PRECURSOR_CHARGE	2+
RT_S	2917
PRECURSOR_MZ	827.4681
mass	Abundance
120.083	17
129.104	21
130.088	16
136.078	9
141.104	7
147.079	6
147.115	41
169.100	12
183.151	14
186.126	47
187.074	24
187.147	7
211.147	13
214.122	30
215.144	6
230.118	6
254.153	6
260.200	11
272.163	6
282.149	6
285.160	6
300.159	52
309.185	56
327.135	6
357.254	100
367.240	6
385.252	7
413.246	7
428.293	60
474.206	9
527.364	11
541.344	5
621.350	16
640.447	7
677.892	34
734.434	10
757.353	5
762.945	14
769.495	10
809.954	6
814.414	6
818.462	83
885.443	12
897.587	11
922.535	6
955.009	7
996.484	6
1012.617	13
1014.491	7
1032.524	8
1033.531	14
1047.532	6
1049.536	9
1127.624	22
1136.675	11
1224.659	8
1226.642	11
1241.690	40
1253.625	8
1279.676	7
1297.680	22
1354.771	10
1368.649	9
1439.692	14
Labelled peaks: 147.12 y1; 260.20 y2; 357.25 y3; 428.29 y4; 527.36 y5; 640.45 y6; 769.50 y7; 385.25 y7^2+; 897.59 y8; 1012.62 y9; 1241.69 y11; 621.35 y11^2+; 1354.77 y12; 677.89 y12^2+; 734.43 y13^2+; 762.95 y14^2+; 187.07 b2; 300.16 b3; 413.25 b4; 757.35 b7; 885.44 b8; 1014.49 b9; 1226.64 b11; 1297.68 b12; 129.10 y1-H2O; 130.09 y1-NH3; 1224.66 y11-NH3; 282.15 b3-H2O; 996.48 b9-H2O; 1279.68 b12-H2O; 272.16 a3; 818.46 parent-H2O^2+; 141.10 internal AP-CO; 169.10 internal AP; 183.15 internal PI-CO; 211.15 internal PI
Peptide: EGLLNDDKELVAPIK (prob. 99%)
Modified residues: none | Theoretical neutral mass: 1652.8985 Da | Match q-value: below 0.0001 | Protein: serine-type D-Ala-D-Ala carboxypeptidase (CKN69_02330, A0A2R8A463) | Residues: 370-384 | Protein's organism: Carnobacterium divergens | Measured neutral mass: 1652.922 Da | Order not fixed by the main ion series: N5-D6

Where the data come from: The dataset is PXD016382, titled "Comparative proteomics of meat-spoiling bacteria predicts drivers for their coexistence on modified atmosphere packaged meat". Conditions of this sample: material: bacterial cells; medium: meat simulation medium; time: exponential growth phase. Proteolysis was carried out with trypsin. Recorded with HCD fragmentation (instrument: Q Exactive HF-X).